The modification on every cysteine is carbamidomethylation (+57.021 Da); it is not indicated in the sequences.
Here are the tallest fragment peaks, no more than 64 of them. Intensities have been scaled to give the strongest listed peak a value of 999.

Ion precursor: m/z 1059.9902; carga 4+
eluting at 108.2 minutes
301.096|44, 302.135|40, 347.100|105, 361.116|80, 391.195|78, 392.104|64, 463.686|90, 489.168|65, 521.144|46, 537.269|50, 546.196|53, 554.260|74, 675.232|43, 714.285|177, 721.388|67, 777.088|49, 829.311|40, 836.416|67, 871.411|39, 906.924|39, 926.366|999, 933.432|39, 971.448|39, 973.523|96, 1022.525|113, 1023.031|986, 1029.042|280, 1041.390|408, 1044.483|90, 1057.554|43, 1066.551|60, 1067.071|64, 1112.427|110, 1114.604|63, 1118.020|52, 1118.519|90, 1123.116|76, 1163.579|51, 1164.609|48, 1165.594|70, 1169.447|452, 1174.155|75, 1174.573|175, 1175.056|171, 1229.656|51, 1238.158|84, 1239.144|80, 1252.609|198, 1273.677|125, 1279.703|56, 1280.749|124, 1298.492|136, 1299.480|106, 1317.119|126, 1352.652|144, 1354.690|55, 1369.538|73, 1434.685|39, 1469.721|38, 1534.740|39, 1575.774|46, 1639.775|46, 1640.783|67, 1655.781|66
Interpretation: K(carb)FPSGTFEQVSQLVKEVVSLTEACCAEGADPDCYDTR
Assignment confidence: 35%
Peak identities: 391.195 (y(3)) | 554.260 (y(4)) | 714.285 (y(5)) | 829.311 (y(6)) | 926.366 (y(7)) | 463.686 (y(7)²⁺) | 1041.390 (y(8)) | 1112.427 (y(9)) | 1169.447 (y(10)) | 1298.492 (y(11)) | 1369.538 (y(12)) | 1239.144 (b(22)²⁺) | 1354.690 (b(24)²⁺) | 1434.685 (b(25)²⁺) | 1534.740 (b(27)²⁺) | 302.135 (internal TEA) | 361.116 (internal EAC) | 392.104 (internal ACC) | 521.144 (internal EACC)

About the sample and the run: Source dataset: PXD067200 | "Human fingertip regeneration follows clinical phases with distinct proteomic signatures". The sample was obtained from Homo sapiens. Conditions of this sample: material: wound fluid; clinical group: fingertip amputation wound; treatment: silicone finger cap. The enzyme used for digestion was trypsin. The mass spectrometer used for acquisition was Q Exactive HF.